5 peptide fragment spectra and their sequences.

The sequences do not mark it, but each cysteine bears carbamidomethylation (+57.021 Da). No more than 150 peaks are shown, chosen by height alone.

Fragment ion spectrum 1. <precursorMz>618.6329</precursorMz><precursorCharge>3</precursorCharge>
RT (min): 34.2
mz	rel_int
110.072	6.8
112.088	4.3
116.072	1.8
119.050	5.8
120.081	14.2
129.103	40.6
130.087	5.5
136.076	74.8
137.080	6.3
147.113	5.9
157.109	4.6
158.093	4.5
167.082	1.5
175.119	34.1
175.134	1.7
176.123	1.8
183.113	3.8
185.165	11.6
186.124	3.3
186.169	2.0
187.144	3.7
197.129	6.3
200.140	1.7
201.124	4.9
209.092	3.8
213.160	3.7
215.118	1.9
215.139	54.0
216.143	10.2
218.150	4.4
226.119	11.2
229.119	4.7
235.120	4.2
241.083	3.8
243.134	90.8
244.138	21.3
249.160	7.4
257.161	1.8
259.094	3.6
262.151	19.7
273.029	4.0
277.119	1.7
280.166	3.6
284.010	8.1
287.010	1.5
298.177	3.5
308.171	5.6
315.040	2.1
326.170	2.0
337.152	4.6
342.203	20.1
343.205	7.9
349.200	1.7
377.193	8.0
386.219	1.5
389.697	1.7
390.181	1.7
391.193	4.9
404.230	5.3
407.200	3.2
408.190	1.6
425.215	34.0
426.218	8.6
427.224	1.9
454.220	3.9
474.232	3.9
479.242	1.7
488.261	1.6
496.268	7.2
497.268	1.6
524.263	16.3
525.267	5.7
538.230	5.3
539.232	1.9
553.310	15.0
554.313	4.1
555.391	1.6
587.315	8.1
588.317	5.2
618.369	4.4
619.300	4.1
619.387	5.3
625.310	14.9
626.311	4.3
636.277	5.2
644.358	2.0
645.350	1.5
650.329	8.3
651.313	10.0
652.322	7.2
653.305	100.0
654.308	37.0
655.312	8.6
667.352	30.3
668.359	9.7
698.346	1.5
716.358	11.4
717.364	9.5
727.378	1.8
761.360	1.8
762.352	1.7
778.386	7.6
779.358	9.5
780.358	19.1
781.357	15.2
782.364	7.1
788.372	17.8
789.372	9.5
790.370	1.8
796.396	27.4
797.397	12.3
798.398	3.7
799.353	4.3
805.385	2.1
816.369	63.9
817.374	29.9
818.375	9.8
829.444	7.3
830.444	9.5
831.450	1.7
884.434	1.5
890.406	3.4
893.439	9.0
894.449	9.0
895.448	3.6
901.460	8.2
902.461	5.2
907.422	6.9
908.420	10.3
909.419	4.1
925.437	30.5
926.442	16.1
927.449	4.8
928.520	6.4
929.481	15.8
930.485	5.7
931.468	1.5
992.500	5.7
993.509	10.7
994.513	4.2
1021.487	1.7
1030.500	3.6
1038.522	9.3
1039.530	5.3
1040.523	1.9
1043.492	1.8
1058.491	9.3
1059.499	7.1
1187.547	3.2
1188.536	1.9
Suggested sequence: RGYFEYIEENKYSR
P(correct): 0.99
Other possibilities: none found
PTMs: none
Precursor mass error: +1.3 ppm
Protein match: Heterogeneous nuclear ribonucleoprotein U (HNRNPU, Q00839)
Residues: 255-268
Measured neutral mass: 1852.877 Da
Peak identities: 175.119 is y(1) +R, 262.151 is y(2) +S, 425.215 is y(3) +Y, 553.310 is y(4) +K, 667.352 is y(5) +N, 796.396 is y(6) +E, 925.437 is y(7) +E, 1038.522 is y(8) +I, 377.193 is b(3) +RGY, 524.263 is b(4) +F, 653.305 is b(5) +E, 816.369 is b(6) +Y, 1058.491 is b(8) +IE, 1187.547 is b(9) +E, 157.109 is y(1)-H2O, 158.093 is y(1)-NH3, 407.200 is y(3)-H2O, 408.190 is y(3)-NH3, 650.329 is y(5)-NH3, 778.386 is y(6)-H2O, 389.697 is y(6)-H2O++, 907.422 is y(7)-H2O, 908.420 is y(7)-NH3, 454.220 is y(7)-H2O++, 1021.487 is y(8)-NH3, 636.277 is b(5)-NH3, 349.200 is a(3), 496.268 is a(4), 625.310 is a(5), 788.372 is a(6), 1030.500 is a(8), 927.449 is precursor++, 215.139 is int IE-CO, 241.083 is int EE-H2O, 243.134 is int IE, 259.094 is int EE, 277.119 is int FE, 112.088 is Imm-R-NH3, 120.081 is Imm-F, 136.076 is Imm-Y, 137.080 is Imm-Y isotope, 176.123 is y(1) isotope, 216.143 is int IE-CO isotope, 244.138 is int IE isotope, 426.218 is y(3) isotope, 427.224 is y(3) 2nd isotope, 497.268 is a(4) isotope, 525.267 is b(4) isotope, 554.313 is y(4) isotope, 626.311 is a(5) isotope, 654.308 is b(5) isotope, 655.312 is b(5) 2nd isotope, 668.359 is y(5) isotope, 789.372 is a(6) isotope, 790.370 is a(6) 2nd isotope, 797.397 is y(6) isotope, 798.398 is y(6) 2nd isotope, 817.374 is b(6) isotope, 818.375 is b(6) 2nd isotope, 909.419 is y(7)-NH3 isotope, 926.442 is y(7) isotope, 1039.530 is y(8) isotope, 1059.499 is b(8) isotope

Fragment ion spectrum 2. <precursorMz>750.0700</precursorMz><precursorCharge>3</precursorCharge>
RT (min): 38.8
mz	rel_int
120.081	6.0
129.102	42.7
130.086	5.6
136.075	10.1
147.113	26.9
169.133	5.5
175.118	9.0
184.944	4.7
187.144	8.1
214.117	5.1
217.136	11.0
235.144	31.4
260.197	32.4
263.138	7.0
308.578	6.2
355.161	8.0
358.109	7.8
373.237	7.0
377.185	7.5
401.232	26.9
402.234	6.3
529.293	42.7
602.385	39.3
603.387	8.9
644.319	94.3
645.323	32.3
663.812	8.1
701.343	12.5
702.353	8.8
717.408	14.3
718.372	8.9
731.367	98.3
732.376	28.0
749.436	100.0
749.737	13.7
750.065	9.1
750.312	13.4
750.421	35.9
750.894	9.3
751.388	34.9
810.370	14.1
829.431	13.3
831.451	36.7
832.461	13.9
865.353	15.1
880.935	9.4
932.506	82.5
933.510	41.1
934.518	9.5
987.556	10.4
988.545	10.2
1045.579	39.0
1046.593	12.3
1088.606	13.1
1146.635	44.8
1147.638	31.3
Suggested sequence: KM(+15.99)LVDDIGDVTITNDGATILK
P(correct): 0.90
Other possibilities: none found
PTMs: oxidation on M2
Precursor mass error: +9.5 ppm
Protein match: T-complex protein 1 subunit alpha (TCP1, P17987)
Residues: 43-63
Measured neutral mass: 2247.188 Da
Peak identities: 147.113 is y(1) +K, 260.197 is y(2) +L, 187.144 is y(3)++ +I, 602.385 is y(6) +GAT, 717.408 is y(7) +D, 831.451 is y(8) +N, 932.506 is y(9) +T, 1045.579 is y(10) +I, 1146.635 is y(11) +T, 880.935 is y(17)++, 129.102 is y(1)-H2O, 130.086 is y(1)-NH3, 750.065 is precursor+++, 603.387 is y(6) isotope, 832.461 is y(8) isotope, 933.510 is y(9) isotope, 934.518 is y(9) 2nd isotope, 1147.638 is y(11) isotope

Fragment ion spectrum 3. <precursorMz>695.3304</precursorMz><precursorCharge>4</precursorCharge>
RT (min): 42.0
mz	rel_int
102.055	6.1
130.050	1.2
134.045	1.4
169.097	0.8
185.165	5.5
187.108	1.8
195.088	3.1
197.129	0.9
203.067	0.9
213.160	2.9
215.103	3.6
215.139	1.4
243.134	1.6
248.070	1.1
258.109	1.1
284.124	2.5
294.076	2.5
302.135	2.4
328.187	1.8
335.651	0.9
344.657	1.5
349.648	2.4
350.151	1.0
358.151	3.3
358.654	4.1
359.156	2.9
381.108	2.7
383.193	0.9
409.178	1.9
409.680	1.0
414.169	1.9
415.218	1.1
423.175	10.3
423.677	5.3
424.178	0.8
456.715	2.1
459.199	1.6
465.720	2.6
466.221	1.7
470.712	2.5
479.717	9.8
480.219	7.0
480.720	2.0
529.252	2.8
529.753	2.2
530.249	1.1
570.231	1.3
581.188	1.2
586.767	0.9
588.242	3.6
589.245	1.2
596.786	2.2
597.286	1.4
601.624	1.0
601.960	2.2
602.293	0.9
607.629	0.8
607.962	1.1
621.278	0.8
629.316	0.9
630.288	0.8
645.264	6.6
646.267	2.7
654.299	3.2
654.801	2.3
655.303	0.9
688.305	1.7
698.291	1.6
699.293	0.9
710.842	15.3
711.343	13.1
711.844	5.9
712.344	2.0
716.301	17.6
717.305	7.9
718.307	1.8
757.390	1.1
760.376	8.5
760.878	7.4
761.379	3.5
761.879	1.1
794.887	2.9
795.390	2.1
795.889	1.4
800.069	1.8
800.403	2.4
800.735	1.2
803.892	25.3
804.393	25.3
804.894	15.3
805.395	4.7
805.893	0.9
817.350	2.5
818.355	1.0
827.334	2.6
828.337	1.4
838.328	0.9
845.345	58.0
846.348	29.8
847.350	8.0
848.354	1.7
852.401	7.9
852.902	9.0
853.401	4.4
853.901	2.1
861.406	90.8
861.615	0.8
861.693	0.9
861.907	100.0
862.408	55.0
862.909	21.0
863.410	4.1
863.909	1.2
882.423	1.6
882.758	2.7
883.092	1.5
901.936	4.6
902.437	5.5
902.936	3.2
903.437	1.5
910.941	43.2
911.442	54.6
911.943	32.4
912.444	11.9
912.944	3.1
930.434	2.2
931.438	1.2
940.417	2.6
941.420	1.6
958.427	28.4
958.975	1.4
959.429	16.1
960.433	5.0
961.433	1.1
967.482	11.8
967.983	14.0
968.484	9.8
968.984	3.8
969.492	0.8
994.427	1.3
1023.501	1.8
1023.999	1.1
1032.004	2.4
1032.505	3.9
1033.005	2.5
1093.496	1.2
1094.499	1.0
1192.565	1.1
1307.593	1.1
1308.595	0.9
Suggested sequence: GHYTEGAELVDSVLDVVRKEAESCD
P(correct): 0.99
Other possibilities: none found
PTMs: only the fixed ones
Precursor mass error: +4.0 ppm
Measured neutral mass: 2777.292 Da
Peak identities: 134.045 is y(1) +D, 294.076 is y(2) +C, 381.108 is y(3) +S, 581.188 is y(5) +AE, 838.328 is y(7) +KE, 994.427 is y(8) +R, 1093.496 is y(9) +V, 1192.565 is y(10) +V, 596.786 is y(10)++, 1307.593 is y(11) +D, 654.299 is y(11)++, 710.842 is y(12)++ +L, 760.376 is y(13)++ +V, 803.892 is y(14)++ +S, 861.406 is y(15)++ +D, 910.941 is y(16)++ +V, 607.629 is y(16)+++, 967.482 is y(17)++ +L, 1032.004 is y(18)++ +E, 195.088 is b(2) +GH, 358.151 is b(3) +Y, 459.199 is b(4) +T, 588.242 is b(5) +E, 645.264 is b(6) +G, 716.301 is b(7) +A, 358.654 is b(7)++, 845.345 is b(8) +E, 423.175 is b(8)++, 958.427 is b(9) +L, 479.717 is b(9)++, 529.252 is b(10)++ +V, 586.767 is b(11)++ +D, 630.288 is b(12)++ +S, 800.069 is b(22)+++, 882.423 is b(24)+++ +SC, 794.887 is y(14)-H2O++, 852.401 is y(15)-H2O++, 901.936 is y(16)-H2O++, 958.975 is y(17)-NH3++, 570.231 is b(5)-H2O, 698.291 is b(7)-H2O, 349.648 is b(7)-H2O++, 827.334 is b(8)-H2O, 414.169 is b(8)-H2O++, 940.417 is b(9)-H2O, 470.712 is b(9)-H2O++, 621.278 is b(12)-H2O++, 688.305 is a(7), 817.350 is a(8), 930.434 is a(9), 169.097 is int SV-H2O, 185.165 is int LV-CO, 187.108 is int SV, 203.067 is int DS, 213.160 is int LV, 215.103 is int VD, 215.139 is int EL-CO, 243.134 is int EL, 248.070 is int SC, 258.109 is int EGA, 284.124 is int VDS-H2O, 302.135 is int VDS, 328.187 is int LVD, 359.156 is int TEGA, 415.218 is int LVDS, 102.055 is Imm-E, 350.151 is b(7)-H2O++ isotope, 423.677 is b(8)++ isotope, 424.178 is b(8)++ 2nd isotope, 480.219 is b(9)++ isotope, 480.720 is b(9)++ 2nd isotope, 529.753 is b(10)++ isotope, 589.245 is b(5) isotope, 597.286 is y(10)++ isotope, 607.962 is y(16)+++ isotope, 646.267 is b(6) isotope, 654.801 is y(11)++ isotope, 655.303 is y(11)++ 2nd isotope, 699.293 is b(7)-H2O isotope, 711.343 is y(12)++ isotope, 711.844 is y(12)++ 2nd isotope, 712.344 is y(12)++ 3rd isotope, 717.305 is b(7) isotope, 718.307 is b(7) 2nd isotope, 760.878 is y(13)++ isotope, 761.379 is y(13)++ 2nd isotope, 761.879 is y(13)++ 3rd isotope, 795.390 is y(14)-H2O++ isotope, 795.889 is y(14)-H2O++ 2nd isotope, 800.403 is b(22)+++ isotope, 800.735 is b(22)+++ 2nd isotope, 804.393 is y(14)++ isotope, 804.894 is y(14)++ 2nd isotope, 805.395 is y(14)++ 3rd isotope, 818.355 is a(8) isotope, 828.337 is b(8)-H2O isotope, 846.348 is b(8) isotope, 847.350 is b(8) 2nd isotope, 848.354 is b(8) 3rd isotope, 852.902 is y(15)-H2O++ isotope, 853.401 is y(15)-H2O++ 2nd isotope, 853.901 is y(15)-H2O++ 3rd isotope, 861.907 is y(15)++ isotope, 862.408 is y(15)++ 2nd isotope, 862.909 is y(15)++ 3rd isotope, 882.758 is b(24)+++ isotope, 883.092 is b(24)+++ 2nd isotope, 902.437 is y(16)-H2O++ isotope, 902.936 is y(16)-H2O++ 2nd isotope, 903.437 is y(16)-H2O++ 3rd isotope, 911.442 is y(16)++ isotope, 911.943 is y(16)++ 2nd isotope, 912.444 is y(16)++ 3rd isotope, 931.438 is a(9) isotope, 941.420 is b(9)-H2O isotope, 959.429 is b(9) isotope, 960.433 is b(9) 2nd isotope, 961.433 is b(9) 3rd isotope, 967.983 is y(17)++ isotope, 968.484 is y(17)++ 2nd isotope, 968.984 is y(17)++ 3rd isotope, 1032.505 is y(18)++ isotope, 1033.005 is y(18)++ 2nd isotope, 1094.499 is y(9) isotope, 1308.595 is y(11) isotope

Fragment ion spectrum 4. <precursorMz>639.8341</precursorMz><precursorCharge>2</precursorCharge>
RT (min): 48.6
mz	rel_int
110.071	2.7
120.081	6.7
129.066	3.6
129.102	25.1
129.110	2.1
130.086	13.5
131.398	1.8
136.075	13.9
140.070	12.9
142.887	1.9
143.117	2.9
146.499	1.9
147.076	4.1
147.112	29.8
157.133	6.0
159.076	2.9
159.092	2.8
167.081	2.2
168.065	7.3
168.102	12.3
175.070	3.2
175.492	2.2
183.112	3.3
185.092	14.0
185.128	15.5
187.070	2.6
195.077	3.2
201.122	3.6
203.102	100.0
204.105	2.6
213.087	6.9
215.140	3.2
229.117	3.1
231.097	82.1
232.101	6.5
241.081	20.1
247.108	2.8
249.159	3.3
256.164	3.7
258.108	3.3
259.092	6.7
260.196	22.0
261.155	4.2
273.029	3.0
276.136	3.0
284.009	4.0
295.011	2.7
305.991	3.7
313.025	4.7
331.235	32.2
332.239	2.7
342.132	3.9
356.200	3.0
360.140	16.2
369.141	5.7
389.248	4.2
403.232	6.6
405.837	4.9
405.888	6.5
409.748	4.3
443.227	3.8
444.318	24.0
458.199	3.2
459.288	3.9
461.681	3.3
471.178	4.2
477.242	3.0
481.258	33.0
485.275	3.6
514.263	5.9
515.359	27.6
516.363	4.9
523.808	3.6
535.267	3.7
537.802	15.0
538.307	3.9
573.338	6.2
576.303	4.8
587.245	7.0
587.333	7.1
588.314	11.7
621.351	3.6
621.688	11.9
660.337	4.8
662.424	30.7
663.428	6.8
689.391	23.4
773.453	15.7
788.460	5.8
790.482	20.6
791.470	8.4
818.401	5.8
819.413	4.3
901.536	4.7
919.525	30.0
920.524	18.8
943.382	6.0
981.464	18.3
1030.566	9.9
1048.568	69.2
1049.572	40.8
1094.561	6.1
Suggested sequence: TEEEQFALALK
P(correct): 0.99
Other possibilities: none found
PTMs: none
Precursor mass error: +2.6 ppm
Protein match: BRCA1-A complex subunit RAP80 (UIMC1, Q96RL1)
Residues: 80-90
Measured neutral mass: 1277.654 Da
Peak identities: 147.112 is y(1) +K, 260.196 is y(2) +L, 331.235 is y(3) +A, 444.318 is y(4) +L, 515.359 is y(5) +A, 662.424 is y(6) +F, 790.482 is y(7) +Q, 919.525 is y(8) +E, 1048.568 is y(9) +E, 231.097 is b(2) +TE, 360.140 is b(3) +E, 129.102 is y(1)-H2O, 130.086 is y(1)-NH3, 773.453 is y(7)-NH3, 1030.566 is y(9)-H2O, 213.087 is b(2)-H2O, 342.132 is b(3)-H2O, 203.102 is a(2), 157.133 is int AL-CO, 185.128 is int AL, 241.081 is int EE-H2O, 256.164 is int ALA, 258.108 is int EQ, 259.092 is int EE, 276.136 is int QF, 403.232 is int FALA, 120.081 is Imm-F, 204.105 is a(2) isotope, 232.101 is b(2) isotope, 332.239 is y(3) isotope, 516.363 is y(5) isotope, 663.428 is y(6) isotope, 920.524 is y(8) isotope, 1049.572 is y(9) isotope

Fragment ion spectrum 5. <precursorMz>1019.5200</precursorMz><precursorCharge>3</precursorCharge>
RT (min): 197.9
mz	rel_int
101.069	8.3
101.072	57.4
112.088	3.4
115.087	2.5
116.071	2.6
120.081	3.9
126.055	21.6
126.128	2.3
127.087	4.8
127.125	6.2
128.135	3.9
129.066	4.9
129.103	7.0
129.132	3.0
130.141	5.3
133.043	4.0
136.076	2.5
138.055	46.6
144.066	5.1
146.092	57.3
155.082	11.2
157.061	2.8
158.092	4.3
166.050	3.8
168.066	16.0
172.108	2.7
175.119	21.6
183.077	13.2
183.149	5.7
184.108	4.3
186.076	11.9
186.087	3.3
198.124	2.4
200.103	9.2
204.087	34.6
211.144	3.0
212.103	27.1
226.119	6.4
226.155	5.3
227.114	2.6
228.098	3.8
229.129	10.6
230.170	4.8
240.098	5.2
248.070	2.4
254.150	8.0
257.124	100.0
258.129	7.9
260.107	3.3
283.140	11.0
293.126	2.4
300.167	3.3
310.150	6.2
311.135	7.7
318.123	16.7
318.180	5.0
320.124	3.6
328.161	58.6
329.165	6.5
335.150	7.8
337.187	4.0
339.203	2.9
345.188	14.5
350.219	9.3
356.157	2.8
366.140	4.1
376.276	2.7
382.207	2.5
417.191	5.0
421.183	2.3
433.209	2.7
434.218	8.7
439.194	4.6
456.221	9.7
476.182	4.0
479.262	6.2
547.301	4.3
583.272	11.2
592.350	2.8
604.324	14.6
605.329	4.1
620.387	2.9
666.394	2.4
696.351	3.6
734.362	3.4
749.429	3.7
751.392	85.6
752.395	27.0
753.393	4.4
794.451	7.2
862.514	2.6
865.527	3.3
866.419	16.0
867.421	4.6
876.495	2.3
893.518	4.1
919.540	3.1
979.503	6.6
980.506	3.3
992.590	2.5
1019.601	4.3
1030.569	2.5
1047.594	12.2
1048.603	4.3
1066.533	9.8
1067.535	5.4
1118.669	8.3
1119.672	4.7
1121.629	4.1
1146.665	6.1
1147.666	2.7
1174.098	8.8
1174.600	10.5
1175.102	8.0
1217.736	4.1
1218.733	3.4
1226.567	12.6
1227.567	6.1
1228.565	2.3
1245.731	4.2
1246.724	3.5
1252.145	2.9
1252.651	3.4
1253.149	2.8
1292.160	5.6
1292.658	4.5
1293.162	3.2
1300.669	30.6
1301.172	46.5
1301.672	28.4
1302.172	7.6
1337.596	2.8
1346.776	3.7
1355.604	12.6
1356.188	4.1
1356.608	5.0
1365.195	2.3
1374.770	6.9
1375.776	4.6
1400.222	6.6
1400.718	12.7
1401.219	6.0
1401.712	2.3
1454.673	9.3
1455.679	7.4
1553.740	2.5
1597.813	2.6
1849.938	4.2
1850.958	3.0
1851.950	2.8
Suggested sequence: RAQAQPGVPLGELGQVVECSLDFGLVCR via the M+1 peak
P(correct): 0.90
Other possibilities: none found
PTMs: only the fixed ones
Protein match: Mucin-5B (MUC5B, Q9HC84)
Residues: 4175-4202
Measured neutral mass: 3055.538 Da (M+1 peak)
Peak identities: 175.119 is y(1) +R, 335.150 is y(2) +C, 434.218 is y(3) +V, 547.301 is y(4) +L, 604.324 is y(5) +G, 751.392 is y(6) +F, 866.419 is y(7) +D, 979.503 is y(8) +L, 1066.533 is y(9) +S, 1226.567 is y(10) +C, 1355.604 is y(11) +E, 1454.673 is y(12) +V, 1553.740 is y(13) +V, 1174.098 is y(21)++, 158.092 is y(1)-NH3, 318.123 is y(2)-NH3, 417.191 is y(3)-NH3, 734.362 is y(6)-NH3, 1337.596 is y(11)-H2O, 254.150 is int PGV, 283.140 is int QPG, 318.180 is int FGL, 320.124 is int DFG, 328.161 is int QAQ, 382.207 is int QPGV, 433.209 is int LDFG, 476.182 is int VECS, 101.072 is Imm-Q, 112.088 is Imm-R-NH3, 120.081 is Imm-F, 133.043 is Imm-C(cam), 329.165 is int QAQ isotope, 605.329 is y(5) isotope, 752.395 is y(6) isotope, 753.393 is y(6) 2nd isotope, 867.421 is y(7) isotope, 980.506 is y(8) isotope, 1067.535 is y(9) isotope, 1174.600 is y(21)++ isotope, 1175.102 is y(21)++ 2nd isotope, 1227.567 is y(10) isotope, 1228.565 is y(10) 2nd isotope, 1356.608 is y(11) isotope, 1455.679 is y(12) isotope

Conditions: This one is from Homo sapiens. These are HCD spectra.